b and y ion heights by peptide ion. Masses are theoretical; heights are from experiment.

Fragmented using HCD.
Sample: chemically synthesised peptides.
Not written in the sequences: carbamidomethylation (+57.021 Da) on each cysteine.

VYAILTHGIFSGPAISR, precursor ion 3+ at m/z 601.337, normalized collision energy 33
175.119 17 y1
262.151 9 y2
263.139 42 b2
272.166 6 y5 2+
300.677 1 y6 2+
334.176 15 b3
375.235 8 y3
428.240 1 b8 2+
446.272 10 y4
447.260 1 b4
543.325 20 y5
571.309 49 y11 2+
600.346 27 y6
621.833 20 y12 2+
678.375 15 y13 2+
678.869 11 b13 2+
687.378 40 y7
734.917 17 y14 2+
770.436 52 y15 2+
770.930 38 b15 2+
834.447 62 y8
851.967 19 y16 2+
855.472 8 b8
947.531 20 y9
968.556 5 b9
1004.552 100 y10
1141.611 32 y11
1242.659 25 y12
1355.743 7 y13
1356.731 5 b13

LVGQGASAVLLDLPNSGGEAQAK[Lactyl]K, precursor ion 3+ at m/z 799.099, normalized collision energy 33
147.113 13 y1
213.160 10 b2
270.181 1 b3
347.229 19 y2
398.240 3 b4
418.266 17 y3
526.298 2 b6
546.325 10 y4
579.791 45 y11 2+
613.330 2 b7
617.362 17 y5
636.333 6 y12 2+
684.367 18 b8
746.404 4 y6
783.436 35 b9
803.426 14 y7
860.447 28 y8
896.520 18 b10
947.479 36 y9
1009.604 4 b11
1061.522 25 y10
1124.631 16 b12
1158.575 100 y11
1237.715 2 b13
1271.659 6 y12
1386.686 8 y13
1499.770 2 y14

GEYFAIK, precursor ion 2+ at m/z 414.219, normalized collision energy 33
147.113 100 y1
187.071 48 b2
260.197 72 y2
331.234 64 y3
350.135 5 b3
478.302 53 y4
641.366 49 y5

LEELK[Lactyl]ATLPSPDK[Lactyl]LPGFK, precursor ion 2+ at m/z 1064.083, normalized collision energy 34
147.113 7 y1
243.134 34 b2
294.181 12 y2
351.203 10 y3
372.177 45 b3
448.255 100 y4
485.261 9 b4
561.340 16 y5
685.377 6 b5
761.456 10 y6
973.535 15 y8
1060.567 4 y9
1157.620 41 y10
1270.704 7 y11
1371.752 7 y12
1442.789 5 y13

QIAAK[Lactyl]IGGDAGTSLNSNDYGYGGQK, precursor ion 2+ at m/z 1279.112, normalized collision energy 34
147.113 16 y1
384.224 100 b4
389.214 59 y4
552.278 20 y5
609.299 74 y6
772.362 67 y7
887.389 34 y8
1001.432 22 y9
1088.464 38 y10
1202.507 64 y11
1315.591 36 y12
1402.623 35 y13
1503.671 23 y14
1560.693 23 y15
1631.730 25 y16
1860.799 42 y19

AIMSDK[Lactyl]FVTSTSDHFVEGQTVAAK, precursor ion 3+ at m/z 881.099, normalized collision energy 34
147.113 43 y1
185.128 100 b2
218.150 34 y2
289.187 59 y3
316.169 14 b3
388.255 11 y4
403.201 7 b4
489.303 18 y5
593.814 11 y11 2+
674.383 33 y7
718.344 12 b6
745.368 15 y14 2+
788.884 22 y15 2+
803.426 28 y8
839.408 57 y16 2+
888.942 47 y17 2+
902.494 26 y9
962.476 56 y18 2+
1049.563 32 y10
1062.534 27 y19 2+
1120.047 14 y20 2+
1163.563 22 y21 2+
1186.621 31 y11
1301.648 11 y12
1388.680 14 y13
1489.728 19 y14
1576.760 19 y15
1677.808 37 y16
1776.876 8 y17

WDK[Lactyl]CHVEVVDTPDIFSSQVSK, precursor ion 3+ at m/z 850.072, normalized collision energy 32
147.113 13 y1
234.145 26 y2
302.114 10 b2
331.634 1 b4 2+
333.213 10 y3
391.706 1 y7 2+
461.272 7 y4
502.230 4 b3
548.304 28 y5
554.288 57 y10 2+
604.812 3 y11 2+
635.336 48 y6
670.801 3 b10 2+
761.393 2 y14 2+
769.851 1 b12 2+
782.404 78 y7
875.449 4 y16 2+
895.488 35 y8
898.388 20 b6
943.978 2 y17 2+
1010.515 27 y9
1107.568 100 y10
1158.036 2 b19 2+
1201.552 7 b20 2+
1208.616 15 y11
1323.643 16 y12
1340.594 3 b10
1422.711 7 y13

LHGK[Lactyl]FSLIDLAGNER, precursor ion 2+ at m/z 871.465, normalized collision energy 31
175.119 58 y1
251.150 100 b2
304.162 5 y2
308.172 29 b3
418.204 3 y3
428.240 6 b7 2+
444.233 17 y8 2+
475.226 6 y4
508.288 20 b4
544.291 3 y10 2+
546.263 11 y5
659.347 21 y6
742.388 10 b6
774.374 20 y7
814.923 40 y14 2+
855.472 39 b7
887.458 18 y8
968.556 4 b8
1000.542 14 y9
1083.583 5 b9
1087.574 29 y10
1234.643 30 y11
1324.726 1 b12
1434.759 11 y12
1491.780 66 y13

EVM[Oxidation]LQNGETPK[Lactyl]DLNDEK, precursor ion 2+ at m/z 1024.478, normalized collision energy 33
376.154 67 b3
505.225 25 y4
618.309 53 y5
733.336 29 y6
1030.505 100 y8
1131.553 32 y9
1317.617 28 y11

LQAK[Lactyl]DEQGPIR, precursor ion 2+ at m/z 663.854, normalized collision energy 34
175.119 17 y1
242.150 31 b2
288.203 2 y2
313.187 11 b3
385.256 4 y3
442.277 14 y4
507.764 2 y8 2+
513.303 1 b4
543.283 1 y9 2+
570.336 10 y5
607.312 1 y10 2+
699.378 20 y6
814.405 40 y7
885.431 2 b7
1014.521 29 y8
1085.559 100 y9
1213.617 2 y10

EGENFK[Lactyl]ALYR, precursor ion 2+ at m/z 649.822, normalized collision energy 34
175.119 100 y1
187.071 6 b2
338.182 11 y2
451.266 11 y3
522.303 23 y4
722.420 22 y5
869.488 12 y6
983.531 8 y7

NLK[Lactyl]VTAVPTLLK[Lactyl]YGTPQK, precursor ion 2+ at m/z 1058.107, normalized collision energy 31
147.113 16 y1
228.134 22 b2
428.250 95 b3
473.272 1 y4
527.319 30 b4
530.293 19 y5
628.366 3 b5
693.357 14 y6
699.404 15 b6
798.472 23 b7
1006.557 10 y8
1317.741 100 y11
1416.810 2 y12
1487.847 13 y13
1588.895 9 y14

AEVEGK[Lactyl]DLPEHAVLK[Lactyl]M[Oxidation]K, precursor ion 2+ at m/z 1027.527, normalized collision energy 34
147.113 19 y1
201.087 100 b2
294.148 44 y2
300.155 43 b3
429.198 27 b4
494.264 36 y3
607.348 20 y4
686.336 12 b6
706.417 19 y5
777.454 12 y6
801.362 25 b7
914.447 11 b8
914.513 13 y7
1140.608 90 y9
1253.692 18 y10
1277.601 24 b11
1348.638 18 b12
1368.719 24 y11
1447.706 23 b13
1560.790 23 b14
1625.857 9 y13

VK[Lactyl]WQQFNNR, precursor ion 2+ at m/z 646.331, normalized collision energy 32
175.119 25 y1
289.162 8 y2
300.192 61 b2
403.205 8 y3
486.271 6 b3
496.738 1 y7 2+
550.273 16 y4
596.797 5 y8 2+
678.332 32 y5
742.388 1 b5
806.390 38 y6
889.457 1 b6
992.470 100 y7
1003.500 1 b7
1192.586 3 y8